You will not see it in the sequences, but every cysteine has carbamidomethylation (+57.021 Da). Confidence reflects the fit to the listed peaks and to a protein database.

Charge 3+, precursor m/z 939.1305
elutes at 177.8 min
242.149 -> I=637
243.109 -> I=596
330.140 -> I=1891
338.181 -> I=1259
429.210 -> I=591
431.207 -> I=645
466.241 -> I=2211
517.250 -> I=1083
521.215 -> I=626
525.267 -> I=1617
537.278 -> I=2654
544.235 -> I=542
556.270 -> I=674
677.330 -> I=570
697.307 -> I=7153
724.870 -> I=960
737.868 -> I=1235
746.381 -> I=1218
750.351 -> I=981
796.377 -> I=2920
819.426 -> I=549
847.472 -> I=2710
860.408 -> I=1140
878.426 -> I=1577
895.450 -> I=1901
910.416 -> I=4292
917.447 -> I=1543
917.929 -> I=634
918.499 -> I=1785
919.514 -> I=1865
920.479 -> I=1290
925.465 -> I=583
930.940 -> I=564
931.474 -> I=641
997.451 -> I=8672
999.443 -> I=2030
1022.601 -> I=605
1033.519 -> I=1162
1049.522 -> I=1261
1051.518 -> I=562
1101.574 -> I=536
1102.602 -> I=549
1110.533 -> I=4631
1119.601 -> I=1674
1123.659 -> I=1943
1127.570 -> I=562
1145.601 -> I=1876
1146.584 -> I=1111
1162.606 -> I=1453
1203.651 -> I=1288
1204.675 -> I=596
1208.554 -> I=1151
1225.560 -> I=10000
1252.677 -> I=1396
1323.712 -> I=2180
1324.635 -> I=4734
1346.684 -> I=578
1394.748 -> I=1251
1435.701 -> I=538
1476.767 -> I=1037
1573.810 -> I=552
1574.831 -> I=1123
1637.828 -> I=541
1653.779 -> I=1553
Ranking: {"ESLKEYQK(carb)ISNQVDLSNVCAQYR": "very likely, 95%"}
Chemical formula: C119H191N35O42S | Calculated mass: 2814.3607 Da | Matched intensity: 63% | Bonds covered: 14 of 22 | Species: Homo sapiens | Precursor neutral mass: 2814.370 Da
Fragment ions: 1225.560 [y(10)], 997.451 [y(8)], 697.307 [y(5)], 1324.635 [y(11)], 1110.533 [y(9)], 910.416 [y(7)], 796.377 [y(6)], 537.278 [y(4)], 466.241 [y(3)], 330.140 [internal SNQ], 1145.601 [b(9)-NH3], 525.267 [b(8)++], 878.426 [b(7)], 1653.779 [y(14)], 1162.606 [b(9)], 1049.522 [b(8)], 338.181 [y(2)], 737.868 [b(12)-NH3++], 746.381 [b(12)++], 1033.519 [y(17)++], 1208.554 [y(10)-NH3], 860.408 [b(7)-H2O], 431.207 [b(7)-NH3++], 243.109 [internal NQ], 429.210 [internal SNQV], 1051.518 [b(18)-NH3++]

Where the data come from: Source species: Homo sapiens. Sample details: strain: LoVo. Enzyme used for proteolysis: trypsin. MS2 fragmentation method: HCD.